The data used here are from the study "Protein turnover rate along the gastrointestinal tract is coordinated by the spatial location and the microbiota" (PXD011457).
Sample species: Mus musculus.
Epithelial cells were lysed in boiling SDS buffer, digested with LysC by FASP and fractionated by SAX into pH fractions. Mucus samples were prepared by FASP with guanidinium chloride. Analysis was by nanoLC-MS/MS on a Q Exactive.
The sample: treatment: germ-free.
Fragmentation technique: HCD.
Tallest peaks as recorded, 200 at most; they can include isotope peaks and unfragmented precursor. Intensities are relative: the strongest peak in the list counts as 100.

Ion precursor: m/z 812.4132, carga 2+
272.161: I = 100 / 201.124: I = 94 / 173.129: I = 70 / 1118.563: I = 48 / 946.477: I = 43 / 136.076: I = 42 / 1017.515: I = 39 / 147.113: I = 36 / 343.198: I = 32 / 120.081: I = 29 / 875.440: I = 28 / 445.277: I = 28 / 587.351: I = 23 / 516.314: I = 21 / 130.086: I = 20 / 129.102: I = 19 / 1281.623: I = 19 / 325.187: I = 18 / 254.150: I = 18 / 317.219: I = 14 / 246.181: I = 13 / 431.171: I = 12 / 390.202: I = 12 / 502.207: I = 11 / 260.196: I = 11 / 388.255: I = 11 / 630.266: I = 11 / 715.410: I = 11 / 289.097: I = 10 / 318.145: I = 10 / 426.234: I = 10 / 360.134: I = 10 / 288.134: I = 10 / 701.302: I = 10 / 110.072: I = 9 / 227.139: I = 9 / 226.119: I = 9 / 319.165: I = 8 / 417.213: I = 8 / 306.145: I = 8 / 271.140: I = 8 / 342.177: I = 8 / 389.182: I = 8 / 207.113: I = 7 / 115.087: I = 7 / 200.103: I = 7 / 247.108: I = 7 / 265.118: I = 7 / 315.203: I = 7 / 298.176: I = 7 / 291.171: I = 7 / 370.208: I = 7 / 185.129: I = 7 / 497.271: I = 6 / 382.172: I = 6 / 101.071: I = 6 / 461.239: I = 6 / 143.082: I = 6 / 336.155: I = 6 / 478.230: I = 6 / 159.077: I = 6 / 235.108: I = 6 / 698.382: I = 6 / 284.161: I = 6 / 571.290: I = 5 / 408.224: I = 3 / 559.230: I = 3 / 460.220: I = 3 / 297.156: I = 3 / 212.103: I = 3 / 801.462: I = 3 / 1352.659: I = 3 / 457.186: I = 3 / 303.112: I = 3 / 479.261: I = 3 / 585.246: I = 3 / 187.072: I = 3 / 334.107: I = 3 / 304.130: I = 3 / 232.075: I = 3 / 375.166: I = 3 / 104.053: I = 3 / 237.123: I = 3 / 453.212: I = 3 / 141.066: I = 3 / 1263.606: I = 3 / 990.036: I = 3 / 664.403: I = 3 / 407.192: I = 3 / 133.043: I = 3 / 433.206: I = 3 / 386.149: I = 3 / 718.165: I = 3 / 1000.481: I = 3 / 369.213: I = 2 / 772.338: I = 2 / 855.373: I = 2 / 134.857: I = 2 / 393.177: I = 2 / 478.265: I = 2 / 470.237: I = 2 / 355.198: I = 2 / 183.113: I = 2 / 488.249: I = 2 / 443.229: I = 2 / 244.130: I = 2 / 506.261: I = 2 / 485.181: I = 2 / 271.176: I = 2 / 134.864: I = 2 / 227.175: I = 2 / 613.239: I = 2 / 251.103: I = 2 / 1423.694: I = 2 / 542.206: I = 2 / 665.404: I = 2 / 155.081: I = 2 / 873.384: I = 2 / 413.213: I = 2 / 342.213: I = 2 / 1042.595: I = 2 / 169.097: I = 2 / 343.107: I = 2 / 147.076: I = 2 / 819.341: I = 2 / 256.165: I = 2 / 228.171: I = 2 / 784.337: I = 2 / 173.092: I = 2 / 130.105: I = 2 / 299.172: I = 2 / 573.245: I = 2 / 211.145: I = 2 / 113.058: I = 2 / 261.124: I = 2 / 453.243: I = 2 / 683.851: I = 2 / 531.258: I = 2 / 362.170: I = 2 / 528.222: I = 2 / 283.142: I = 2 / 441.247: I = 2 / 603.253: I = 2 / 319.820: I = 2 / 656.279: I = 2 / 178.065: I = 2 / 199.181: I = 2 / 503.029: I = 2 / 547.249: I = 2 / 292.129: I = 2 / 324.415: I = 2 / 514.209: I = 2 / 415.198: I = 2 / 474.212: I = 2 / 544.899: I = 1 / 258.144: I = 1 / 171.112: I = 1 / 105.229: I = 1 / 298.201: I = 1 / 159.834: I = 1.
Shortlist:
1) SLAAYTAAC(+57.02)QAAGAAVK [99%]
PTMs: carbamidomethylation on C9
Elemental formula: C69H114N20O23S
Intensity explained: 71%
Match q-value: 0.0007
Peak annotations: 147.113 is y1 | 246.181 is y2 | 317.219 is y3 | 388.255 is y4 | 445.277 is y5 | 516.314 is y6 | 587.351 is y7 | 715.410 is y8 | 875.440 is y9 | 946.477 is y10 | 1017.515 is y11 | 1118.563 is y12 | 1281.623 is y13 | 1352.659 is y14 | 1423.694 is y15 | 201.124 is b2 | 272.161 is b3 | 343.198 is b4 | 506.261 is b5 | 129.102 is y1-H2O | 130.086 is y1-NH3 | 228.171 is y2-H2O | 698.382 is y8-NH3 | 1000.481 is y11-NH3 | 1263.606 is y13-H2O | 183.113 is b2-H2O | 254.150 is b3-H2O | 325.187 is b4-H2O | 488.249 is b5-H2O | 173.129 is a2 | 315.203 is a4 | 478.265 is a5 | 115.087 is int AA-CO | 143.082 is int AA | 155.081 is int TA-H2O | 171.112 is int AV | 173.092 is int TA | 185.129 is int LA | 200.103 is int QA | 207.113 is int AY-CO | 226.119 is int TAA-H2O | 232.075 is int AC(+57.02) | 235.108 is int AY | 237.123 is int YT-CO | 244.130 is int TAA | 247.108 is int YT-H2O | 256.165 is int LAA | 265.118 is int YT | 271.140 is int QAA | 289.097 is int C(+57.02)Q | 299.172 is int GAAV | 303.112 is int AAC(+57.02) | 306.145 is int AAY | 318.145 is int AYT-H2O | 336.155 is int AYT | 360.134 is int AC(+57.02)Q | 407.192 is int AAYT | 431.171 is int AAC(+57.02)Q | 101.071 is Q immonium | 133.043 is C(cam) immonium | 136.076 is Y immonium | 130.105 is y1-H2O isotope